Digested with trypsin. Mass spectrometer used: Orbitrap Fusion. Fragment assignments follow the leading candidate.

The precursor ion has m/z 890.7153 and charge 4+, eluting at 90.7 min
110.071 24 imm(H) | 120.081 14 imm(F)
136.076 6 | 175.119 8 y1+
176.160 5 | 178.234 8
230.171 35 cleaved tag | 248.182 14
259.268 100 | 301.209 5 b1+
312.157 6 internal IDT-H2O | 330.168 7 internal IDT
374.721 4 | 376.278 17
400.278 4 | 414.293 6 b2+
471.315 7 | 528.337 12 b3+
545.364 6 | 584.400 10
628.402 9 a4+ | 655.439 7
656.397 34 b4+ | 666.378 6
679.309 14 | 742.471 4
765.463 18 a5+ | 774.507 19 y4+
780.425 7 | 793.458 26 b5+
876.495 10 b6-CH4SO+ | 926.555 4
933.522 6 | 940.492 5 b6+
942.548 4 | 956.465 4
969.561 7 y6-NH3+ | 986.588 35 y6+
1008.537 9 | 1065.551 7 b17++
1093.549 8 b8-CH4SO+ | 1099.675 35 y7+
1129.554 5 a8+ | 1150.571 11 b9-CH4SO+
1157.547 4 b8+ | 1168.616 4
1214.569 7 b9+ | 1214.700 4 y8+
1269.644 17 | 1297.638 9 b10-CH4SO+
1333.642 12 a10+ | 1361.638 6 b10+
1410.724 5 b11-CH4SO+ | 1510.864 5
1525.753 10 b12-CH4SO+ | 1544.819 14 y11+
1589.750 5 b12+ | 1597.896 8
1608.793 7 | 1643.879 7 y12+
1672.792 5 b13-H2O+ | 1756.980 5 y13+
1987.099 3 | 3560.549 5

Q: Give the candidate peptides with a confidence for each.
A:
- [TMT6plex]-ALNQHM[Oxidation]GC[Carbamidomethyl]GFIDTILVNSEDIPDEIK[TMT6plex]R (confidence 99%)

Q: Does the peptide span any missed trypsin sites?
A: 1, located after K26.

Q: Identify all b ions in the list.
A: b1, b2, b3, b4, b5, b6, b8, b9, b10, b12 and b17.

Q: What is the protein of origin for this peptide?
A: Gluconeogenesis factor (mgfK, O06974), residues 237 to 263.

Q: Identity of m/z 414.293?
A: The ion at m/z 414.293 is b2+, corresponding to the first 2 residues (AL), charge 1+.